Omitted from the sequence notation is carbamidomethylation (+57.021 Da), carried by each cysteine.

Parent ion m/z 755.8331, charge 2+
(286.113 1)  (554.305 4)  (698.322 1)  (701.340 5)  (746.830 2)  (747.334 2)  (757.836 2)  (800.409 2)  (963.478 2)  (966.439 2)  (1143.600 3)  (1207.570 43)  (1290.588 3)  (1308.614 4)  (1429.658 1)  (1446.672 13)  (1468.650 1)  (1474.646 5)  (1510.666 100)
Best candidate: DSTPM[Oxidation]YVM[Oxidation]GVNHK (near certain)
PTMs: oxidation on M5 and oxidation on M8
Formula: C63H99N17O22S2
Calculated monoisotopic mass: 1509.6592 Da
Precursor mass error: -5.0 ppm
Explained intensity: 86%
Backbone bonds with an ion: 7 of 12
Neutral mass: 1509.652 Da
Peak labels:
m/z 554.31: y5
m/z 698.32: y12++
m/z 701.34: y6
m/z 746.83: precursor-H2O++
m/z 747.33: precursor-NH3++
m/z 800.41: y7
m/z 963.48: y8
m/z 1207.57: y10
m/z 1290.59: y11-H2O
m/z 1308.61: y11
m/z 1510.67: precursor

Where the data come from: Origin (species): Phytophthora nicotianae. Sample details: material: zoospore cell body membrane fraction; time: zoospore stage; medium: V8 liquid medium, then 2% water agar for 7 days, zoospores released in water; extract: membrane-enriched (Mem-PER), SDS-PAGE gel band in-gel tryptic digest. Enzyme: trypsin. Spectra from timsTOF Pro.